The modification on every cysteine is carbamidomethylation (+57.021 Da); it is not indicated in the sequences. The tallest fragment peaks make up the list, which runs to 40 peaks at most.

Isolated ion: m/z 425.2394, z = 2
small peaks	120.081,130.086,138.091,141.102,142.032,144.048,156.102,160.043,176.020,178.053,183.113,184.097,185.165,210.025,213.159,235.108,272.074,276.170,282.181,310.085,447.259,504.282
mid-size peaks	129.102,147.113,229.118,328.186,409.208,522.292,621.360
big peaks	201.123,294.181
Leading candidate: DLVLDFK (prob. 99%)
Modified residues: none
Chemical formula: C40H64N8O12
Calculated mass: 848.4644 Da
Mass error: -0.1 ppm
Bonds covered: 5 of 6
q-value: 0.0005
Stretches of unproven order: D1-L2
Matched peaks: 120.081 imm F, 129.102 y1-H2O, 130.086 y1-NH3, 147.113 y1, 185.165 int. LV-CO, 201.123 a2, 213.159 int. LV, 229.118 b2, 276.170 y2-H2O, 294.181 y2, 328.186 b3, 409.208 y3, 504.282 y4-H2O, 522.292 y4, 621.360 y5

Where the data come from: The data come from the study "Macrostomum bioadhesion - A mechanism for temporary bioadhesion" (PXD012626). Material from Macrostomum lignano was analysed. The sample was digested using trypsin. MS/MS on Q Exactive, fragmentation by HCD.